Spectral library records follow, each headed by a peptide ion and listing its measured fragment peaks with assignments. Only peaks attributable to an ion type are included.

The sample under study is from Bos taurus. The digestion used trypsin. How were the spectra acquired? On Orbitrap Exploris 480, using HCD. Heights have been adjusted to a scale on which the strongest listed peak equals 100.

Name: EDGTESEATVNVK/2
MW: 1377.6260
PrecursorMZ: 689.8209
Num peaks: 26
129.10 98 y1-H2O
130.09 16 y1-NH3
147.11 34 y1
217.08 21 a2
227.07 34 b2-H2O
245.08 18 b2
246.18 19 y2
274.10 6 a3
284.09 11 b3-H2O
302.10 11 b3
315.17 12 int. TVN
343.20 14 y3-NH3
360.22 44 y3
385.13 38 b4-H2O
403.15 6 b4
459.29 20 y4
514.18 12 b5-H2O
560.34 31 y5
631.38 55 y6
760.42 37 y7
829.44 7 y8-H2O
847.45 100 y8
958.49 16 y9-H2O
976.50 50 y9
1077.54 8 y10
1134.57 18 y11
Match confidence: very high